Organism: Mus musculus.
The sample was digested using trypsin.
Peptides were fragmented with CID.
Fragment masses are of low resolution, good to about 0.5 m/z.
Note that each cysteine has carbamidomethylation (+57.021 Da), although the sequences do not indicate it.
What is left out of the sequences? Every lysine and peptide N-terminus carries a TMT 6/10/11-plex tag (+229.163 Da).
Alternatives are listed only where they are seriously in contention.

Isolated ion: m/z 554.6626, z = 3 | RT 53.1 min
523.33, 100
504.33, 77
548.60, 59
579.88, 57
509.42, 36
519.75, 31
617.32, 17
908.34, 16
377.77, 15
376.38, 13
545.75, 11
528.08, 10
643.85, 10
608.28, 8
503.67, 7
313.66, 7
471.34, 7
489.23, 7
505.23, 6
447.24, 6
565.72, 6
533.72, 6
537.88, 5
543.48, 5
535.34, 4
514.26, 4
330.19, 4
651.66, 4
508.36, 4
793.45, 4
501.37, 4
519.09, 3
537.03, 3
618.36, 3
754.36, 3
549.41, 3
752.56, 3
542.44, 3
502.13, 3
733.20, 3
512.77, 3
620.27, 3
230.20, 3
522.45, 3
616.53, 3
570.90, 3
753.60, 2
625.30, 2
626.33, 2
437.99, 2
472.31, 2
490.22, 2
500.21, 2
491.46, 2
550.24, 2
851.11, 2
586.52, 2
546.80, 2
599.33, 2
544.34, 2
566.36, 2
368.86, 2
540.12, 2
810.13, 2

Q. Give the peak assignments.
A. 376.38 y1 +K, 447.24 y2 +A, 504.33 y3 +G, 617.32 y4 +I, 754.36 y5 +H, 377.77 y5²⁺, 519.75 y8²⁺ +PAD, 471.34 b2 +LQ, 625.30 b4 +PG, 793.45 b6 +PA, 908.34 b7 +D, 523.33 b8²⁺ +H, 579.88 b9²⁺ +I, 643.85 b11²⁺ +GA, 608.28 b10²⁺ or b4-NH3, 548.60 precursor-H2O³⁺, 472.31 b2 M+1, 505.23 y3 M+1, 618.36 y4 M+1

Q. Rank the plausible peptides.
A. LQPGPADHIGAK (prob. 0.99)